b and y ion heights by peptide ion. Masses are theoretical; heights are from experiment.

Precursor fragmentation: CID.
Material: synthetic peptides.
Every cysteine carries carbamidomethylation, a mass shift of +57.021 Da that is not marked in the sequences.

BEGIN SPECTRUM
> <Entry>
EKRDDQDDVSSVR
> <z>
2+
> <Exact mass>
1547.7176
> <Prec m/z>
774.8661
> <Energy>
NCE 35
{258.145, 3} b2
{274.187, 8} y2
{331.677, 1} y6²⁺
{361.219, 28} y3
{386.683, 6} b6²⁺
{389.190, 1} y7²⁺
{414.246, 38} b3
{444.196, 3} b7²⁺
{448.251, 67} y4
{453.220, 2} y8²⁺
{529.273, 112} b4
{547.320, 651} y5
{551.244, 6} b9²⁺
{568.247, 5} y10²⁺
{594.760, 6} b10²⁺
{638.276, 17} b11²⁺
{644.300, 323} b5
{646.297, 100} y11²⁺
{662.347, 462} y6
{687.810, 20} b12²⁺
{710.345, 999} y12²⁺
{777.374, 1} y7
{887.385, 370} b7
{905.432, 410} y8
{1002.412, 416} b8
{1020.459, 157} y9
{1101.481, 42} b9
{1135.486, 117} y10
{1188.513, 15} b10
{1275.545, 18} b11
{1291.587, 4} y11
{1374.613, 37} b12
{1419.682, 6} y12
END SPECTRUM

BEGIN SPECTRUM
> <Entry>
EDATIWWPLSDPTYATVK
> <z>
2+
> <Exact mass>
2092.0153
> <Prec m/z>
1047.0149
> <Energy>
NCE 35
{316.114, 5} b3
{417.162, 11} b4
{418.266, 9} y4
{491.248, 8} y9²⁺
{530.246, 45} b5
{581.329, 28} y5
{596.316, 26} y11²⁺
{682.377, 41} y6
{689.356, 38} y12²⁺
{716.325, 58} b6
{779.430, 98} y7
{782.396, 85} y13²⁺
{838.938, 40} y14²⁺
{889.462, 46} y15²⁺
{894.457, 104} y8
{902.404, 233} b7
{924.980, 28} y16²⁺
{981.489, 104} y9
{982.494, 151} y17²⁺
{999.457, 26} b8
{1094.573, 32} y10
{1112.541, 36} b9
{1191.626, 999} y11
{1199.573, 35} b10
{1314.600, 42} b11
{1377.705, 384} y12
{1411.653, 15} b12
{1512.701, 9} b13
{1563.784, 222} y13
{1675.764, 8} b14
{1676.868, 29} y14
{1746.801, 9} b15
{1777.916, 3} y15
{1847.849, 15} b16
{1848.953, 19} y16
{1946.917, 41} b17
{1963.980, 2} y17
END SPECTRUM

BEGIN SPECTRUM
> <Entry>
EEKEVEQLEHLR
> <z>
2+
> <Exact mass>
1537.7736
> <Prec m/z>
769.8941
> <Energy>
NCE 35
{259.092, 13} b2
{288.203, 20} y2
{372.674, 37} b6²⁺
{387.187, 36} b3
{398.227, 32} y6²⁺
{425.262, 235} y3
{436.703, 36} b7²⁺
{462.749, 21} y7²⁺
{493.245, 68} b8²⁺
{516.230, 164} b4
{554.305, 309} y4
{557.767, 67} b9²⁺
{615.298, 82} b5
{640.852, 324} y10²⁺
{667.389, 85} y5
{682.838, 84} b11²⁺
{705.373, 999} y11²⁺
{744.341, 23} b6
{795.447, 205} y6
{924.490, 466} y7
{985.484, 56} b8
{1023.558, 378} y8
{1114.526, 32} b9
{1152.601, 266} y9
{1251.585, 58} b10
{1280.696, 18} y10
{1364.669, 189} b11
{1409.738, 14} y11
END SPECTRUM

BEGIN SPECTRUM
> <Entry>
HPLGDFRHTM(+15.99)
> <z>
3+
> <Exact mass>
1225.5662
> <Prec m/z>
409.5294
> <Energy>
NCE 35
{118.063, 1} b2²⁺
{166.053, 31} y1
{174.605, 1} b3²⁺
{203.116, 4} b4²⁺
{235.119, 52} b2
{260.629, 1} b5²⁺
{267.101, 30} y2
{280.634, 3} y4²⁺
{334.164, 2} b6²⁺
{348.203, 6} b3
{354.168, 999} y5²⁺
{404.160, 1} y3
{412.214, 3} b7²⁺
{440.193, 16} y7²⁺
{480.744, 30} b8²⁺
{496.735, 38} y8²⁺
{520.251, 252} b5
{531.267, 36} b9²⁺
{545.261, 370} y9²⁺
{560.261, 7} y4
{667.320, 1} b6
{707.329, 4} y5
{822.356, 1} y6
{823.421, 4} b7
{879.378, 6} y7
{992.462, 1} y8
END SPECTRUM

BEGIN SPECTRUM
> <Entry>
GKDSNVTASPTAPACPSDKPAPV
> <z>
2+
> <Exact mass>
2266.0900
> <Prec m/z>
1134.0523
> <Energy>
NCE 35
{383.229, 36} y4
{511.324, 155} y5
{601.294, 133} b6
{605.300, 12} y12²⁺
{626.351, 36} y6
{702.342, 95} b7
{713.383, 9} y7
{729.338, 22} b15²⁺
{773.379, 260} b8
{783.385, 32} y16²⁺
{810.436, 383} y8
{860.411, 596} b9
{940.465, 9} y19²⁺
{942.941, 102} b19²⁺
{957.464, 115} b10
{970.466, 208} y9
{983.981, 55} y20²⁺
{1026.986, 120} b21²⁺
{1041.494, 56} y21²⁺
{1041.503, 56} y10
{1058.511, 196} b11
{1075.513, 10} b22²⁺
{1105.542, 21} y22²⁺
{1138.556, 70} y11
{1209.593, 193} y12
{1226.601, 13} b13
{1297.638, 219} b14
{1310.641, 18} y13
{1407.694, 999} y14
{1457.669, 282} b15
{1494.726, 414} y15
{1565.763, 154} y16
{1666.811, 245} y17
{1756.781, 277} b18
{1884.876, 97} b19
END SPECTRUM

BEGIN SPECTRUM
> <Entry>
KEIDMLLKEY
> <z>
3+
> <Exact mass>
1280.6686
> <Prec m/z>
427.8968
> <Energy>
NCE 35
{182.081, 66} y1
{186.118, 2} b3²⁺
{220.113, 5} y3²⁺
{258.145, 12} b2
{276.655, 163} y4²⁺
{309.152, 35} b5²⁺
{311.124, 8} y2
{333.197, 144} y5²⁺
{365.694, 468} b6²⁺
{371.229, 18} b3
{398.717, 34} y6²⁺
{422.236, 47} b7²⁺
{439.219, 179} y3
{456.231, 20} y7²⁺
{486.256, 131} b4
{486.283, 131} b8²⁺
{550.805, 195} b9²⁺
{552.303, 999} y4
{577.294, 5} y9²⁺
{617.296, 559} b5
{665.387, 102} y5
{730.380, 121} b6
{796.427, 2} y6
{843.464, 3} b7
{971.559, 1} b8
END SPECTRUM

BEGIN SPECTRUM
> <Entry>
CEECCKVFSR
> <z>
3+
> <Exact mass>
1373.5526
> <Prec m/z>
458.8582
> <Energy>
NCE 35
{175.119, 31} y1
{205.113, 11} y3²⁺
{254.648, 20} y4²⁺
{262.151, 195} y2
{290.081, 143} b2
{318.695, 63} y5²⁺
{398.710, 101} y6²⁺
{409.219, 531} y3
{419.123, 85} b3
{434.143, 30} b6²⁺
{478.726, 309} y7²⁺
{483.678, 42} b7²⁺
{508.288, 232} y4
{543.247, 999} y8²⁺
{579.154, 23} b4
{600.728, 20} b9²⁺
{607.768, 174} y9²⁺
{636.383, 8} y5
{739.184, 54} b5
{796.413, 7} y6
{867.279, 39} b6
END SPECTRUM

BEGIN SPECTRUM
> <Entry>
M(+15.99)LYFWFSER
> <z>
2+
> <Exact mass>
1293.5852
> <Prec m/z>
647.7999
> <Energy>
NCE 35
{261.127, 297} b2
{304.162, 48} y2
{362.674, 7} y5²⁺
{391.194, 240} y3
{424.190, 613} b3
{436.208, 7} y6²⁺
{517.740, 33} y7²⁺
{538.262, 423} y4
{571.258, 156} b4
{574.282, 20} y8²⁺
{724.341, 579} y5
{757.338, 151} b5
{871.410, 999} y6
{904.406, 106} b6
{991.438, 23} b7
{1034.473, 784} y7
{1120.481, 20} b8
{1147.557, 29} y8
END SPECTRUM

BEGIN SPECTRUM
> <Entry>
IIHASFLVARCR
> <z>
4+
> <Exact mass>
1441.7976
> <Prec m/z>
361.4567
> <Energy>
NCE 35
{164.422, 1} y3³⁺
{175.119, 11} y1
{182.621, 4} b3²⁺
{188.101, 1} y4³⁺
{218.139, 8} b4²⁺
{221.124, 5} y5³⁺
{227.175, 10} b2
{246.129, 4} y3²⁺
{258.818, 17} y6³⁺
{261.655, 28} b5²⁺
{281.648, 50} y4²⁺
{307.841, 15} y7³⁺
{331.182, 288} y5²⁺
{335.150, 11} y2
{335.190, 11} b6²⁺
{336.852, 6} y8³⁺
{360.531, 1} y9³⁺
{364.234, 8} b3
{370.226, 7} b10³⁺
{387.724, 249} y6²⁺
{391.732, 7} b7²⁺
{406.217, 166} y10³⁺
{423.569, 1} b11³⁺
{435.271, 10} b4
{441.266, 6} b8²⁺
{443.912, 999} y11³⁺
{461.258, 149} y7²⁺
{476.784, 3} b9²⁺
{504.774, 87} y8²⁺
{522.303, 18} b5
{540.293, 121} y9²⁺
{562.288, 1} y4
{608.822, 7} y10²⁺
{665.364, 1} y11²⁺
{669.372, 29} b6
{774.440, 1} y6
{782.456, 3} b7
END SPECTRUM

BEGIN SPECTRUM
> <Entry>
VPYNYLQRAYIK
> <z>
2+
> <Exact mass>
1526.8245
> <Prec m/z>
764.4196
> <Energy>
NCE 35
{260.197, 77} y2
{360.192, 27} b3
{423.260, 60} y3
{446.274, 9} y7²⁺
{474.235, 46} b4
{494.297, 56} y4
{517.775, 37} b8²⁺
{527.806, 20} y8²⁺
{553.293, 216} b9²⁺
{634.825, 297} b10²⁺
{637.298, 46} b5
{650.398, 165} y5
{666.359, 212} y10²⁺
{691.367, 152} b11²⁺
{714.885, 999} y11²⁺
{750.382, 30} b6
{778.457, 103} y6
{878.441, 36} b7
{891.541, 178} y7
{1034.542, 103} b8
{1054.604, 116} y8
{1105.579, 160} b9
{1168.647, 117} y9
{1268.642, 390} b10
{1331.711, 103} y10
{1381.726, 315} b11
{1428.763, 14} y11
END SPECTRUM

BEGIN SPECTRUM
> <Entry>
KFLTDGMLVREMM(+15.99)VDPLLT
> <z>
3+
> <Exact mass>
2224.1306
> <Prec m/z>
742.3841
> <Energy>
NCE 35
{233.150, 15} y2
{276.171, 7} b2
{303.168, 1} b5²⁺
{346.234, 3} y3
{389.255, 5} b3
{397.199, 12} b7²⁺
{443.286, 34} y4
{490.302, 6} b4
{503.276, 10} b9²⁺
{558.313, 42} y5
{581.326, 19} b10²⁺
{605.329, 32} b5
{645.847, 28} b11²⁺
{657.382, 31} y6
{660.339, 46} y11²⁺
{662.351, 26} b6
{711.368, 116} b12²⁺
{716.881, 45} y12²⁺
{782.401, 9} y13²⁺
{784.885, 30} b13²⁺
{793.391, 12} b7
{804.417, 17} y7
{810.912, 19} y14²⁺
{834.419, 184} b14²⁺
{868.425, 26} y15²⁺
{891.933, 460} b15²⁺
{906.475, 21} b8
{935.458, 14} y8
{940.459, 57} b16²⁺
{975.491, 20} y17²⁺
{997.001, 999} b17²⁺
{1005.544, 32} b9
{1049.025, 22} y18²⁺
{1053.543, 273} b18²⁺
{1064.500, 8} y9
{1161.645, 2} b10
{1220.601, 4} y10
{1290.688, 1} b11
{1319.670, 2} y11
{1421.728, 1} b12
{1735.843, 1} y15
{1782.859, 1} b15
END SPECTRUM

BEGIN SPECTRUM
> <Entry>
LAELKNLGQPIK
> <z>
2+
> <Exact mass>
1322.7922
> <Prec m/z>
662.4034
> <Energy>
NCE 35
{185.128, 4} b2
{260.197, 45} y2
{314.171, 363} b3
{328.211, 5} y6²⁺
{357.250, 613} y3
{385.232, 8} y7²⁺
{427.255, 220} b4
{449.279, 63} y8²⁺
{484.282, 31} b9²⁺
{485.308, 53} y4
{505.821, 488} y9²⁺
{532.809, 102} b10²⁺
{542.330, 465} y5
{555.350, 158} b5
{570.343, 311} y10²⁺
{589.351, 61} b11²⁺
{605.861, 488} y11²⁺
{655.414, 336} y6
{669.393, 92} b6
{769.457, 999} y7
{782.477, 305} b7
{839.499, 131} b8
{897.552, 587} y8
{967.557, 770} b9
{1010.636, 294} y9
{1064.610, 45} b10
{1139.678, 77} y10
{1177.694, 269} b11
{1210.715, 8} y11
END SPECTRUM

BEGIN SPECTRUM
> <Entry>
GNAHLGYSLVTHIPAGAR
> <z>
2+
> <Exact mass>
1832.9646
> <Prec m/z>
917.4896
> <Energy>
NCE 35
{303.178, 13} y3
{374.215, 20} y4
{380.168, 94} b4
{457.230, 3} b9²⁺
{461.267, 1} y9²⁺
{471.267, 999} y5
{493.252, 265} b5
{550.273, 84} b6
{561.325, 3} y11²⁺
{584.352, 270} y6
{625.817, 3} b12²⁺
{671.367, 26} y13²⁺
{682.359, 12} b13²⁺
{713.337, 267} b7
{721.410, 297} y7
{727.909, 132} y14²⁺
{766.404, 7} b15²⁺
{794.915, 4} b16²⁺
{796.439, 372} y15²⁺
{800.369, 103} b8
{822.458, 648} y8
{831.957, 158} y16²⁺
{888.979, 17} y17²⁺
{921.526, 88} y9
{1012.521, 426} b10
{1034.611, 211} y10
{1113.569, 129} b11
{1121.643, 553} y11
{1250.628, 248} b12
{1284.706, 210} y12
{1341.727, 975} y13
{1363.712, 982} b13
{1454.811, 290} y14
{1460.765, 10} b14
{1531.802, 18} b15
{1588.823, 6} b16
{1591.870, 13} y15
{1659.860, 44} b17
{1662.907, 2} y16
END SPECTRUM